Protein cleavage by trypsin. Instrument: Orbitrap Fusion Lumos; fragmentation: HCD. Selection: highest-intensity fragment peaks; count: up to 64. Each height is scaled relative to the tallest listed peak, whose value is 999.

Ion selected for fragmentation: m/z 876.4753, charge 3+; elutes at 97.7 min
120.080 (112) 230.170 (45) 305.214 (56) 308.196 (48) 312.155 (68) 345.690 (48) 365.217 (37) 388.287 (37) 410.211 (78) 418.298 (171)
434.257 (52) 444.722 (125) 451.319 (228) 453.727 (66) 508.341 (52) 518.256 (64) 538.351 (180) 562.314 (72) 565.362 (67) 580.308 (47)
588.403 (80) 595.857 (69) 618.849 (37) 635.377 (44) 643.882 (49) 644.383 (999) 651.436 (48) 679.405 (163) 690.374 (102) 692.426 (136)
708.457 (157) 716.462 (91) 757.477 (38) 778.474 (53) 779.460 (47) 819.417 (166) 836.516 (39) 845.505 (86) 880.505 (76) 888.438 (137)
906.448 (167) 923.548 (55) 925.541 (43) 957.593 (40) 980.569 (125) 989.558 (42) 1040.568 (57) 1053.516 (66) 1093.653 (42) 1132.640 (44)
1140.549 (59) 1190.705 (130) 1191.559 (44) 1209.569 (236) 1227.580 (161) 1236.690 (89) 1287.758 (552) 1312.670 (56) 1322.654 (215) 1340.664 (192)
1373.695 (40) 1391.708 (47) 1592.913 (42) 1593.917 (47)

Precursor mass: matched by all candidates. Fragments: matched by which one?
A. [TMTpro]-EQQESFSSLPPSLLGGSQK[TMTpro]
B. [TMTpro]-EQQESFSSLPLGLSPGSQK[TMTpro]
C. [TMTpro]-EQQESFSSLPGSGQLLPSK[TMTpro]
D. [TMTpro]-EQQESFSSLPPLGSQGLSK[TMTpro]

Choice D, [TMTpro]-EQQESFSSLPPLGSQGLSK[TMTpro]. Matched b and y ions by option: 15 for A, 14 for B, 15 for C and 21 for D.

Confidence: 99%
Peak labels: 451.319 (y1); 538.351 (y2); 651.436 (y3); 708.457 (y4); 836.516 (y5); 923.548 (y6); 980.569 (y7); 1093.653 (y8); 1190.705 (y9); 595.857 (y9 2+); 1287.758 (y10); 644.383 (y10 2+); 434.257 (b1); 562.314 (b2); 690.374 (b3); 819.417 (b4); 906.448 (b5); 1053.516 (b6); 1140.549 (b7); 1227.580 (b8); 1340.664 (b9); 635.377 (y10-H2O 2+); 888.438 (b5-H2O); 1209.569 (b8-H2O); 1322.654 (b9-H2O); 1312.670 (a9); 308.196 (int. LPP); 365.217 (int. PPLG); 580.308 (int. PPLGSQ); 120.080 (immonium F); 305.214 (whole tag)
Likely co-fragmented peptide: [TMTpro]-IPEISIQDM[Oxidation]TAQVTSPSGK[TMTpro] [z=3] - 508.341 (y2); 692.426 (y4); 757.477 (b4); 779.460 (y5); 880.505 (y6); 957.593 (b6)